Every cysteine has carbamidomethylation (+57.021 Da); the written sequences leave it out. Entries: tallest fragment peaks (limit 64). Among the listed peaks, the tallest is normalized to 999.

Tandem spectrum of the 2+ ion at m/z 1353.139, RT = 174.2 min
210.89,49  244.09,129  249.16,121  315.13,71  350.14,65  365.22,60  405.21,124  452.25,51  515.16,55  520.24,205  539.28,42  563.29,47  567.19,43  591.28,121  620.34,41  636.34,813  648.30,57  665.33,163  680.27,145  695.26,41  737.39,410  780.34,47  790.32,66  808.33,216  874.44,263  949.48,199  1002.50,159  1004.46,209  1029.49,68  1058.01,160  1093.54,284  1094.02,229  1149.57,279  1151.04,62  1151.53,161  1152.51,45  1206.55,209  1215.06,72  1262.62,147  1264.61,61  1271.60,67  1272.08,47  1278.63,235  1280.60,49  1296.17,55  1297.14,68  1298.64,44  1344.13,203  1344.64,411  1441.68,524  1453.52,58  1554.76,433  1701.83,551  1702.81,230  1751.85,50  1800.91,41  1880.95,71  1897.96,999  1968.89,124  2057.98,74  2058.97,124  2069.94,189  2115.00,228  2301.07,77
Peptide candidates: {"YLQDAGCPVFLYEFQHTPSSFAK": "99%"}
Intensity explained: 87%; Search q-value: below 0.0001; Protein match: Carboxylesterase 3A (Ces3a, Q63880); Residues the ladder does not order: F21-K23
Ions assigned:
210.89,49 [?]  244.09,129 [internal QD]  249.16,121 [a2]  315.13,71 [internal QDA]  350.14,65 [?]  365.22,60 [y3]  405.21,124 [b3]  452.25,51 [y4]  515.16,55 [?]  520.24,205 [b4]  539.28,42 [y5]  563.29,47 [a5]  567.19,43 [?]  591.28,121 [b5]  620.34,41 [internal PVFLY]  636.34,813 [y6]  648.30,57 [b6]  665.33,163 [?]  680.27,145 [?]  695.26,41 [?]  737.39,410 [y7]  780.34,47 [a7]  790.32,66 [b7-18]  808.33,216 [b7]  874.44,263 [y8]  949.48,199 [y16^2]  1002.50,159 [y9]  1004.46,209 [b9]  1029.49,68 [y17^2]  1058.01,160 [y18^2]  1093.54,284 [y19^2]  1094.02,229 [?]  1149.57,279 [y10]  1151.04,62 [y20^2]  1151.53,161 [b10]  1152.51,45 [?]  1206.55,209 [y21-17^2]  1215.06,72 [y21^2]  1262.62,147 [y22-18^2]  1264.61,61 [b11]  1271.60,67 [y22^2]  1272.08,47 [?]  1278.63,235 [y11]  1280.60,49 [?]  1296.17,55 [?]  1297.14,68 [?]  1298.64,44 [?]  1344.13,203 [parent-18^2]  1344.64,411 [parent-17^2]  1441.68,524 [y12]  1453.52,58 [?]  1554.76,433 [y13]  1701.83,551 [y14]  1702.81,230 [?]  1751.85,50 [?]  1800.91,41 [y15]  1880.95,71 [y16-17]  1897.96,999 [y16]  1968.89,124 [b16]  2057.98,74 [y17]  2058.97,124 [y17 iso1]  2069.94,189 [b17]  2115.00,228 [y18]  2301.07,77 [y20]

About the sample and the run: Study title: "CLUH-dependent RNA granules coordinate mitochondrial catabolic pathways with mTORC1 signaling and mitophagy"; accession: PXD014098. The sample was taken from Mus musculus. Experimental condition: material: primary hepatocytes; genotype: liver-specific Cluh knockout. The proteins were cleaved with trypsin. Note that the data were acquired on Q Exactive with HCD fragmentation.